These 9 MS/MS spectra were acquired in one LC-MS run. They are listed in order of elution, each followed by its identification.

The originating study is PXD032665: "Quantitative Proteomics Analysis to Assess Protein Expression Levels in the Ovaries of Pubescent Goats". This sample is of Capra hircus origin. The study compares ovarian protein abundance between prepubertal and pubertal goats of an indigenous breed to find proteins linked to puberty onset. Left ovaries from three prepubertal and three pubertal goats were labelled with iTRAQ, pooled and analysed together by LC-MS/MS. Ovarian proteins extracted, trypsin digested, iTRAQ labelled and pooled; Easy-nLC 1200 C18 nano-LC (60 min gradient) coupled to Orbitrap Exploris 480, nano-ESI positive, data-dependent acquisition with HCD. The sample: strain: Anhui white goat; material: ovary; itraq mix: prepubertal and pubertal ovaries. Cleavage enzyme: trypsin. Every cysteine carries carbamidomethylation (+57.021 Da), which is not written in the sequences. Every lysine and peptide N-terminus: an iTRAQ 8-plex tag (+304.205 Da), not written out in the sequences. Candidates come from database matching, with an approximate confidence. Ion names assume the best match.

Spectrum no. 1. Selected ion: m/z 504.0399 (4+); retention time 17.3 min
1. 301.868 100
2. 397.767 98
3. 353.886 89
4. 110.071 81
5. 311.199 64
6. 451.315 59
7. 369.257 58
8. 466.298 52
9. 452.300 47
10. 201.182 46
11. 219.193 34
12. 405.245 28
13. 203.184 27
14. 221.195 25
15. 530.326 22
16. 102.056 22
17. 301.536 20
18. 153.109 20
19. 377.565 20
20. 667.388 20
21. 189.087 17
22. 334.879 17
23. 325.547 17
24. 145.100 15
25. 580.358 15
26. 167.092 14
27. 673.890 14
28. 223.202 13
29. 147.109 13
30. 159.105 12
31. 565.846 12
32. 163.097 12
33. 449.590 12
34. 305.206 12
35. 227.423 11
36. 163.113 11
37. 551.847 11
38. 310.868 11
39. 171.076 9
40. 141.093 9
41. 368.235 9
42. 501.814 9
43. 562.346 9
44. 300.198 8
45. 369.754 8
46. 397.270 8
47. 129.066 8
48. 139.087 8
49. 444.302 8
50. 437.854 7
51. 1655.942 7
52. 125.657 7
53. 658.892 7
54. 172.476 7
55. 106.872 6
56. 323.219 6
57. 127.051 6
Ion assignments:
451.315 y1
580.358 y2
667.388 y3
369.257 b1++
397.767 b2++
466.298 b3++
311.199 b3+++
501.814 b4++
334.879 b4+++
530.326 b5++
353.886 b5+++
565.846 b6++
377.565 b6+++
449.590 b8+++
562.346 y2-H2O
129.066 AG internal
102.056 E immonium
110.071 H immonium
Proposed peptide: KGHAGATDSEK 99%
Elemental formula: C65[13C]21H145N24[15N]3O27
Calculated mass: 2012.1419 Da
Precursor error: -5.6 ppm
Explained intensity: 51%
From protein: Myosin light chain kinase, smooth muscle (MYLK, A0A452ET89)
Taxon: Capra hircus
Order not fixed by the main ion series: T7-D8

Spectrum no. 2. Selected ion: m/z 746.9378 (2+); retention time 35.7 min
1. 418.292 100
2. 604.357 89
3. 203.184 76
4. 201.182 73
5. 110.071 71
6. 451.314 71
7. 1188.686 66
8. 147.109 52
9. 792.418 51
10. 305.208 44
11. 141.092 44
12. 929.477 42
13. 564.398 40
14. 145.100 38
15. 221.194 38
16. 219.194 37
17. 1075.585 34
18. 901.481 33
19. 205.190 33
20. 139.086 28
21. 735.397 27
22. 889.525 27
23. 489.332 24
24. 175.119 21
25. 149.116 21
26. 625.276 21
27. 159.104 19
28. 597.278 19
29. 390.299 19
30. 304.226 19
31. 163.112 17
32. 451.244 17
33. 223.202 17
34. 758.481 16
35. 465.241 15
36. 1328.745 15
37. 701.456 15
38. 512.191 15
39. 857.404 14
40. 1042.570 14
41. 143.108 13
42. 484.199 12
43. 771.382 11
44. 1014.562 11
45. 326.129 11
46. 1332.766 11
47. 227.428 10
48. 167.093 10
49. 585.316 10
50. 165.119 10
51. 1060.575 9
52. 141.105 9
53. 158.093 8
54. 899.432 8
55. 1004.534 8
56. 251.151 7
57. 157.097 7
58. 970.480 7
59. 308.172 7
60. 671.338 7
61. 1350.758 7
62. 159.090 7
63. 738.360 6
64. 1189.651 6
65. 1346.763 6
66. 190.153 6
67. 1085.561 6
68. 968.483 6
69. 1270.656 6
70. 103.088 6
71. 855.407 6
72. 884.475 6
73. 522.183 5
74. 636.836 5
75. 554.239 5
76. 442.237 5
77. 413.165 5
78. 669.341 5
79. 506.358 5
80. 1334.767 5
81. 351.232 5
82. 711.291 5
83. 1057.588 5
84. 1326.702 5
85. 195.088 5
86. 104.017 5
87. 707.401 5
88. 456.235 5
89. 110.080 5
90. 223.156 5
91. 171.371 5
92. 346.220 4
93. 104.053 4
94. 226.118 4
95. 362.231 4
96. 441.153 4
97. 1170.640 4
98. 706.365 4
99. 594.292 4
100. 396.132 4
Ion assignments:
451.314 y1
564.398 y2
701.456 y3
758.481 y4
889.525 y5
1004.534 y6
1075.585 y7
418.292 b1
489.332 b2
604.357 b3
735.397 b4
792.418 b5
929.477 b6
465.241 b6++
1042.570 b7
456.235 b6-H2O++
390.299 a1
707.401 a4
901.481 a6
1014.562 a7
308.172 GHL internal
326.129 MGH internal
441.153 DMGH internal
104.053 M immonium
110.071 H immonium
305.208 tag ion
Proposed peptide: IADMGHLK 99%
Elemental formula: C52[13C]14H113N17[15N]2O17S
Calculated mass: 1491.8693 Da
Precursor error: -5.5 ppm
Explained intensity: 43%
From protein: DNA sliding clamp PCNA (PCNA, A0A8C2NPC1)
Taxon: Capra hircus
Order not fixed by the main ion series: none

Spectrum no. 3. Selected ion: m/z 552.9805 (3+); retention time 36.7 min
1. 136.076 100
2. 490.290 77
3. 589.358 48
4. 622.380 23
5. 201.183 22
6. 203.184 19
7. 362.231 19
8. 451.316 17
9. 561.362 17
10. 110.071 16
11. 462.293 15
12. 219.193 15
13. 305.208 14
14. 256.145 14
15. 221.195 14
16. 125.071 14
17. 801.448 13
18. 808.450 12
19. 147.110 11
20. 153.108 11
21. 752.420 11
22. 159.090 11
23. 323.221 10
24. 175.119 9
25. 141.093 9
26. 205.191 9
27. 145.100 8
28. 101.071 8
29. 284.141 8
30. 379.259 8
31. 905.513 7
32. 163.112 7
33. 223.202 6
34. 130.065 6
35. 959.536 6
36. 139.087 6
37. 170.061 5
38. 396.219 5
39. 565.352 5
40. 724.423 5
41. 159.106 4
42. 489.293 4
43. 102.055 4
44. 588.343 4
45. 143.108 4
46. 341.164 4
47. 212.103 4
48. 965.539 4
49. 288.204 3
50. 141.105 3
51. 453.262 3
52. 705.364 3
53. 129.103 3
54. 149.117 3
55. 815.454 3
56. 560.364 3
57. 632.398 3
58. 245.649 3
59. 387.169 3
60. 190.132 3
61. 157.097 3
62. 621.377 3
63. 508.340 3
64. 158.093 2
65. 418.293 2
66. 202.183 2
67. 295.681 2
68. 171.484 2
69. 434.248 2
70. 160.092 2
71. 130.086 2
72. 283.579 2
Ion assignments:
451.316 y1
565.352 y2
622.380 y3
808.450 y4
905.513 y5
453.262 y5++
362.231 b1
490.290 b2
589.358 b3
752.420 b4
396.219 y4-NH3++
462.293 a2
561.362 a3
724.423 a4
101.071 Q immonium
136.076 Y immonium
159.090 W immonium
305.208 tag ion
Proposed peptide: GQVYPWGNK 99%
Elemental formula: C63[13C]14H117N19[15N]2O19
Calculated mass: 1655.9245 Da
Precursor error: -2.9 ppm
Explained intensity: 54%
From protein: Inactive C-alpha-formylglycine-generating enzyme 2 (SUMF2, A0A452G7B8)
Taxon: Capra hircus
Order not fixed by the main ion series: none

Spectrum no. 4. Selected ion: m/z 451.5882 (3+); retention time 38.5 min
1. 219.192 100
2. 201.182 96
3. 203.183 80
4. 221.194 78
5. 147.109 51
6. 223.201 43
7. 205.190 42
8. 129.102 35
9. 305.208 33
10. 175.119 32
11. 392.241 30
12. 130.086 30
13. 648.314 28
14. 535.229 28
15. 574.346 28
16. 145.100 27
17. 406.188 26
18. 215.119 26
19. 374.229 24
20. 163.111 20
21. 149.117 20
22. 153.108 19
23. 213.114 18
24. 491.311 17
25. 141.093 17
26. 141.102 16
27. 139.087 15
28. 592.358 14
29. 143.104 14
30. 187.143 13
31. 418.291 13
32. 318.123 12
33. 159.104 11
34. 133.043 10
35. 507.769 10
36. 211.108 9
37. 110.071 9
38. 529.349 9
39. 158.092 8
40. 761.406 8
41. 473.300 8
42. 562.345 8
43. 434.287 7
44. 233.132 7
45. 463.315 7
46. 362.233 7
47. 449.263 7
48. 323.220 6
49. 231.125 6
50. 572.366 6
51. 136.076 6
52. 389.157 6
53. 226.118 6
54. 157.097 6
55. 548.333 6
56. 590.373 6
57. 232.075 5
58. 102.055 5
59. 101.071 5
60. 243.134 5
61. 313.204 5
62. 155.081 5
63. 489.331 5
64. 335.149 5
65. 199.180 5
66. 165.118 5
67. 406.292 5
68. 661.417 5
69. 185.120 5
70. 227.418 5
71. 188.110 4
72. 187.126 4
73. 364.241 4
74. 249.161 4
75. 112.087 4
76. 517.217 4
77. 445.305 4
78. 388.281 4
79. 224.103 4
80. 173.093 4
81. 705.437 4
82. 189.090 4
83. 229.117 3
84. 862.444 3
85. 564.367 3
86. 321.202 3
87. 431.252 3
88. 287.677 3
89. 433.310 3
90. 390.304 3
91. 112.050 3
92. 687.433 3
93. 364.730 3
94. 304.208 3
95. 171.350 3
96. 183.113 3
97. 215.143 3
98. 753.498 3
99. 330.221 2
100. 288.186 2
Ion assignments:
175.119 y1
335.149 y2
406.188 y3
535.229 y4
648.314 y5
761.406 y6
862.444 y7
392.241 b1
491.311 b2
592.358 b3
705.437 b4
158.092 y1-NH3
318.123 y2-NH3
389.157 y3-NH3
517.217 y4-H2O
473.300 b2-H2O
574.346 b3-H2O
687.433 b4-H2O
463.315 a2
564.367 a3
102.055 E immonium
112.087 R-NH3 immonium
133.043 C(cam) immonium
Proposed peptide: SVTLLEACR 99%
Elemental formula: C50[13C]7H101N16[15N]O18S
Calculated mass: 1351.7436 Da
Precursor error: -0.6 ppm
Explained intensity: 21%
From protein: Apolipoprotein F (LOC102189464, A0A452DNE9)
Taxon: Capra hircus
Order not fixed by the main ion series: none

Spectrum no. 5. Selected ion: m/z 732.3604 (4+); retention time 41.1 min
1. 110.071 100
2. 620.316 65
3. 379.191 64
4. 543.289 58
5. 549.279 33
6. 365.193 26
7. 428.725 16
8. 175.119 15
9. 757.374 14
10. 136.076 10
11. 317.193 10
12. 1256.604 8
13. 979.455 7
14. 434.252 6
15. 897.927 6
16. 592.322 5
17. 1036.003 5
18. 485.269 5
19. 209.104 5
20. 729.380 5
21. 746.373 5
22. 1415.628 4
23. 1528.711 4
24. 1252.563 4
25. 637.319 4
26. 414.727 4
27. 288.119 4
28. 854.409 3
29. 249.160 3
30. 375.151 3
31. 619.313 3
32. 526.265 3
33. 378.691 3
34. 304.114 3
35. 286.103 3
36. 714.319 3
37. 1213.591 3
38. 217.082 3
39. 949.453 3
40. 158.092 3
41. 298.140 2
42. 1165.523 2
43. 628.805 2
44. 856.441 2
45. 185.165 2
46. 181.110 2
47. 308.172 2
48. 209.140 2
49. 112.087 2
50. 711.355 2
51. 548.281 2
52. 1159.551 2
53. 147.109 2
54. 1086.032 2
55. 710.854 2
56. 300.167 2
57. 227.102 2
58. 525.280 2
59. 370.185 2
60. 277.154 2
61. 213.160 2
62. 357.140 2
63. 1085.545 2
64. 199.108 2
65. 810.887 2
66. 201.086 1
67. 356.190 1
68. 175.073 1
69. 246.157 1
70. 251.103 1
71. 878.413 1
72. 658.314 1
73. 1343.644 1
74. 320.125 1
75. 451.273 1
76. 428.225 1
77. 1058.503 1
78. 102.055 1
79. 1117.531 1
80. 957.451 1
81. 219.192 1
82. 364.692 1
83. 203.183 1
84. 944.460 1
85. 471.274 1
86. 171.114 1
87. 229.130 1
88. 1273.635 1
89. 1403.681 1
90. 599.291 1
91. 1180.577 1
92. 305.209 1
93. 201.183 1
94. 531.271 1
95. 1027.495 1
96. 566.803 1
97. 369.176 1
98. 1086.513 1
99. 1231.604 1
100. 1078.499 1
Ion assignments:
175.119 y1
246.157 y2
317.193 y3
543.289 y5
658.314 y6
1273.635 y11
637.319 y11++
710.854 y12++
746.373 y13++
810.887 y14++
854.409 y15++
897.927 y16++
979.455 y17++
1036.003 y18++
1085.545 y19++
434.252 b1
549.279 b2
620.316 b3
757.374 b4
379.191 b4++
856.441 b5
428.725 b5++
485.269 b6++
566.803 b7++
158.092 y1-NH3
229.130 y2-NH3
300.167 y3-NH3
428.225 y4-H2O
525.280 y5-H2O
526.265 y5-NH3
944.460 y8-NH3
1058.503 y9-NH3
1159.551 y10-NH3
1256.604 y11-NH3
628.805 y11-NH3++
1403.681 y12-NH3
1027.495 y18-NH3++
1180.577 y21-H2O++
531.271 b2-H2O
370.185 b4-H2O++
592.322 a3
729.380 a4
171.114 PT-CO internal
175.073 SS internal
181.110 AH-CO internal
185.165 VL-CO internal
199.108 PT internal
201.086 EA internal
209.104 AH internal
213.160 VL internal
217.082 SE internal
227.102 PE internal
249.160 LY-CO internal
251.103 YS internal
277.154 LY internal
286.103 SSE-H2O internal
288.119 SEA internal
298.140 PEA internal
304.114 SSE internal
308.172 AHV internal
369.176 PEAA internal
375.151 SSEA internal
102.055 E immonium
110.071 H immonium
112.087 R-NH3 immonium
136.076 Y immonium
711.355 y12++ isotope
Proposed peptide: EDAHVLYSSEAFPTNFRDPEAAR 99%
Elemental formula: C122[13C]7H192N35[15N]O42
Calculated mass: 2925.4200 Da
Precursor error: -2.6 ppm
Explained intensity: 86%
From protein: Serpin domain-containing protein (LOC102174166, A0A452EWZ3)
Taxon: Capra hircus
Order not fixed by the main ion series: P13-R17, P19-E20

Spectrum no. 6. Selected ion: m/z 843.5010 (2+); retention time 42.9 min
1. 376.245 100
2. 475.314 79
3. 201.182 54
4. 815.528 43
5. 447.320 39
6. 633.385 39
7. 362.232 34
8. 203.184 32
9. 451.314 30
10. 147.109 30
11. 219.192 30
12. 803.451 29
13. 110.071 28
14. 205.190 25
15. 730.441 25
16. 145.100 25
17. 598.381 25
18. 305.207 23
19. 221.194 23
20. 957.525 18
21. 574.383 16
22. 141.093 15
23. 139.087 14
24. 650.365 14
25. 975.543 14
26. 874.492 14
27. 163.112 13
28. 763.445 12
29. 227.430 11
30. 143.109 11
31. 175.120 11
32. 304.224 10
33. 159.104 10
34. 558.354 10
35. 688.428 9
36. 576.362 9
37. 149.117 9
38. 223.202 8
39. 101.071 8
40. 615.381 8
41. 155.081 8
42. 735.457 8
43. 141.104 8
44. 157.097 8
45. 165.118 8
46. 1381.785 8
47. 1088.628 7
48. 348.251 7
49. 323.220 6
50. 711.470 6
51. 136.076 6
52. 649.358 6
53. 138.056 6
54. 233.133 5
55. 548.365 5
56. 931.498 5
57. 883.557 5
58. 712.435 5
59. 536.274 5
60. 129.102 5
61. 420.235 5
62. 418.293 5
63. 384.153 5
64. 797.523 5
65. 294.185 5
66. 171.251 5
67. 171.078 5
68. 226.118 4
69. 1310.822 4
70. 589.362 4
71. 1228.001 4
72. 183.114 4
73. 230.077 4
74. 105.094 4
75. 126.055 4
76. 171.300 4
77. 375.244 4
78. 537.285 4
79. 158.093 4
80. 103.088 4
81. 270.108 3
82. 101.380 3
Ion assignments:
451.314 y1
598.381 y2
711.470 y3
883.557 y5
376.245 b1
475.314 b2
574.383 b3
688.428 b4
803.451 b5
874.492 b6
975.543 b7
1088.628 b8
957.525 b7-H2O
348.251 a1
447.320 a2
Proposed peptide: AVVNDATIFK 99%
Elemental formula: C63[13C]14H128N18[15N]2O21
Calculated mass: 1684.9973 Da
Precursor error: -5.9 ppm
Explained intensity: 34%
From protein: Cullin-5 (CUL5, A0A452FUS4)
Taxon: Capra hircus
Order not fixed by the main ion series: none

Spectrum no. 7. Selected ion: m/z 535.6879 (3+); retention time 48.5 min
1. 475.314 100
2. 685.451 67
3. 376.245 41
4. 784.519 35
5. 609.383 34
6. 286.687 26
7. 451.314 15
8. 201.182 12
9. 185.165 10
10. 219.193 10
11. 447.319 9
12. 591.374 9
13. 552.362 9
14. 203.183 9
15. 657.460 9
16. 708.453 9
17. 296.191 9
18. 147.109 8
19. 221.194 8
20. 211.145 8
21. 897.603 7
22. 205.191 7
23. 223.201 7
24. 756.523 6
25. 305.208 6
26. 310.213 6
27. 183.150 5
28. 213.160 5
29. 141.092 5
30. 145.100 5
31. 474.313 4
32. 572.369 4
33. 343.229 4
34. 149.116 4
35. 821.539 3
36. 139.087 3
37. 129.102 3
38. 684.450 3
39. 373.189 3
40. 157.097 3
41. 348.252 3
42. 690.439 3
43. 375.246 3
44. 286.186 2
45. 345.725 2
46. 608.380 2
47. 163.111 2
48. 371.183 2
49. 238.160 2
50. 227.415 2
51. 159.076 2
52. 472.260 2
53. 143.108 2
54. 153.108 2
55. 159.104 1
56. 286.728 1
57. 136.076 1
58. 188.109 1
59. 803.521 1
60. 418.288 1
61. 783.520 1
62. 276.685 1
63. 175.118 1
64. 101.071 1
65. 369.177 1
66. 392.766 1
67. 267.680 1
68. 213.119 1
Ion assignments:
451.314 y1
552.362 y2
276.685 y2++
609.383 y3
708.453 y4
821.539 y5
376.245 b1
475.314 b2
572.369 b3
685.451 b4
784.519 b5
897.603 b6
267.680 y2-H2O++
591.374 y3-H2O
296.191 y3-H2O++
690.439 y4-H2O
345.725 y4-H2O++
803.521 y5-H2O
348.252 a1
447.319 a2
657.460 a4
756.523 a5
129.102 VG-CO internal
157.097 VG internal
159.076 GT internal
183.150 PL-CO internal
185.165 LV-CO internal
211.145 PL internal
213.160 LV internal
310.213 VPL internal
305.208 tag ion
Proposed peptide: AVPLVLVGTK 99%
Elemental formula: C61[13C]14H133N17[15N]2O18
Calculated mass: 1604.0486 Da
Precursor error: -4.2 ppm
Explained intensity: 74%
From protein: Ras-related protein Rap-2a-like (LOC108638534, A0A452E1X5)
Taxon: Capra hircus
Order not fixed by the main ion series: none

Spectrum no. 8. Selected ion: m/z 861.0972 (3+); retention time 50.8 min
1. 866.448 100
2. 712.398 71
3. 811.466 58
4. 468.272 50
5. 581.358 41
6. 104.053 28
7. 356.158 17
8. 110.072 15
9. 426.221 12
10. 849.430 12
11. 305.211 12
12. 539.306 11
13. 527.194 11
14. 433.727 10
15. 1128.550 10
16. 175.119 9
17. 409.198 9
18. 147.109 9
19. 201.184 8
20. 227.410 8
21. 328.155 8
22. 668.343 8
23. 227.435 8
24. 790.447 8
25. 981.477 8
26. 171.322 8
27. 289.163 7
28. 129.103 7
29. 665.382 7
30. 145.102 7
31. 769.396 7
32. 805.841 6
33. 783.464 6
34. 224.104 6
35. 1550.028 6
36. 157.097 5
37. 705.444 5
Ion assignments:
175.119 y1
289.163 y2
426.221 y3
539.306 y4
668.343 y5
769.396 y6
866.448 y7
433.727 y7++
981.477 y8
1128.550 y9
468.272 b1
581.358 b2
712.398 b3
811.466 b4
409.198 y3-NH3
849.430 y7-NH3
129.103 GV-CO internal
157.097 GV internal
356.158 PSGN internal
104.053 M immonium
110.072 H immonium
305.211 tag ion
Proposed peptide: YIMVPSGNMGVFDPTEIHNR 99%
Elemental formula: C107[13C]7H177N30[15N]O33S2
Calculated mass: 2580.2772 Da
Precursor error: -2.9 ppm
Explained intensity: 82%
Order not fixed by the main ion series: P5-V11

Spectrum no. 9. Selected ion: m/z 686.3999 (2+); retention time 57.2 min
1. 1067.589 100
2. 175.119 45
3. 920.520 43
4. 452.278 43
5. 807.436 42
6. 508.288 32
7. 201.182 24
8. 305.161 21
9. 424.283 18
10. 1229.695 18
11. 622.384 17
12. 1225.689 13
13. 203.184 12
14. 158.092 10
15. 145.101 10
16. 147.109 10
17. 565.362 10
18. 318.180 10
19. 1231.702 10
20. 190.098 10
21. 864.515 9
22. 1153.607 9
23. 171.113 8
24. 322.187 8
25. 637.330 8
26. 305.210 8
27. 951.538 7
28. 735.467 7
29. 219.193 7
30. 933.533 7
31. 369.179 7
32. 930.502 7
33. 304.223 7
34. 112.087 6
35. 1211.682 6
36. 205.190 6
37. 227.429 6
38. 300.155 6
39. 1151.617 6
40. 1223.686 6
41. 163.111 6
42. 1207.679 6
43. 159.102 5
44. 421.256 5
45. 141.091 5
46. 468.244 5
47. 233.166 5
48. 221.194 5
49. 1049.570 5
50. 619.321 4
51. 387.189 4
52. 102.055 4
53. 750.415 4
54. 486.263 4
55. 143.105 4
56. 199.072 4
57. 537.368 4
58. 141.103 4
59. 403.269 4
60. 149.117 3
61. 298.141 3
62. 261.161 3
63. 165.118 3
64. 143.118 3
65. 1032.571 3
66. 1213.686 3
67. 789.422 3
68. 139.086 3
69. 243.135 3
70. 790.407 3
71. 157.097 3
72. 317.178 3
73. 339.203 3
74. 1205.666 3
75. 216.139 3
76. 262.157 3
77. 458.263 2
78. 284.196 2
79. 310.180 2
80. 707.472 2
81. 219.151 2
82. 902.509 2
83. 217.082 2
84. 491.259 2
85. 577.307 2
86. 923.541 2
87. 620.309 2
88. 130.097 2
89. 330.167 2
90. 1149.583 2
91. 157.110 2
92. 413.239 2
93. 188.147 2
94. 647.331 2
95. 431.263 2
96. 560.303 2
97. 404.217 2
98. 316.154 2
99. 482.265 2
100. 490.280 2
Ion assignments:
175.119 y1
322.187 y2
421.256 y3
508.288 y4
637.330 y5
750.415 y6
807.436 y7
404.217 y7++
920.520 y8
452.278 b1
565.362 b2
622.384 b3
735.467 b4
864.515 b5
951.538 b6
158.092 y1-NH3
305.161 y2-NH3
490.280 y4-H2O
491.259 y4-NH3
619.321 y5-H2O
620.309 y5-NH3
789.422 y7-H2O
790.407 y7-NH3
902.509 y8-H2O
933.533 b6-H2O
424.283 a1
537.368 a2
707.472 a4
143.118 IG-CO internal
171.113 IG internal
199.072 ES-H2O internal
217.082 ES internal
243.135 LE internal
284.196 IGL internal
300.155 GLE internal
330.167 LES internal
387.189 GLES internal
413.239 IGLE internal
102.055 E immonium
112.087 R-NH3 immonium
305.210 tag ion
Proposed peptide: FIGLESVFR 99%
Elemental formula: C58[13C]7H102N15[15N]O16
Calculated mass: 1370.7865 Da
Precursor error: -0.9 ppm
Explained intensity: 51%
From protein: 15-oxoprostaglandin 13-reductase (PTGR3, A0A452F8C8)
Taxon: Capra hircus
Order not fixed by the main ion series: none